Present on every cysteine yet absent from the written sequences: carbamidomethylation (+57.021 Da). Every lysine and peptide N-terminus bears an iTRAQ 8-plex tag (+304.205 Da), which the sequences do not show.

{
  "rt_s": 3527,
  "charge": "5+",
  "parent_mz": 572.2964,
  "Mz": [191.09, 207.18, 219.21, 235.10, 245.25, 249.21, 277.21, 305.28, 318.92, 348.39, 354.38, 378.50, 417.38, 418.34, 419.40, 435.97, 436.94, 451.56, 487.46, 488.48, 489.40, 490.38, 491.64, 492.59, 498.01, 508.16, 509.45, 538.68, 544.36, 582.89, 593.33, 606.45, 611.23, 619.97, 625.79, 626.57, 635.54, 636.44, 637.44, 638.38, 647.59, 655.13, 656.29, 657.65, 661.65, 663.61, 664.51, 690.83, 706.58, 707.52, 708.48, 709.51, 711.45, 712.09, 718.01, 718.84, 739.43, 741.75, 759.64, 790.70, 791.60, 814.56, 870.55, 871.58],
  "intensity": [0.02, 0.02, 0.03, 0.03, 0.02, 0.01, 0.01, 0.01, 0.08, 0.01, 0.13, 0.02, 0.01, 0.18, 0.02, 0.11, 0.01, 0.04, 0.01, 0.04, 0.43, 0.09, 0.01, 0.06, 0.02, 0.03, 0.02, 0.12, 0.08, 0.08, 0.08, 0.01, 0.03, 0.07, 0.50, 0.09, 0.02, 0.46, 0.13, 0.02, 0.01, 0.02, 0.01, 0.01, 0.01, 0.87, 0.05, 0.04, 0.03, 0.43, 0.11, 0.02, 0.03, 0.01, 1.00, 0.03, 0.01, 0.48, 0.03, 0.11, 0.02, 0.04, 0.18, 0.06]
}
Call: LAFAYLEDLHSEFDEQHGK
P(correct): 99%
Explained intensity: 79%; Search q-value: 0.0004; Protein: Vesicle-trafficking protein SEC22b (Sec22b, Q4KM74); Protein positions: 83-101
Marked peaks:
354.38  b4++
418.34  b1+
419.40  b1+ iso1
435.97  b5++
489.40  b2+
582.89  y7++ or y12+++
625.79  y13+++
636.44  b3+
637.44  b3+ iso1
663.61  y14+++
690.83  y9++
707.52  b4+
708.48  b4+ iso1
718.01  y15+++
741.75  y16+++
759.64  y10++
790.70  y17+++
870.55  b5+
871.58  b5+ iso1

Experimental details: Biological source: Rattus rattus. Sample conditions: material: INS-1E insulinoma cells; strain: INS-1E. Cleavage enzyme: trypsin. Instrument: LTQ Orbitrap Velos, CID. Fragments were measured at unit resolution, so match them within 0.5 m/z.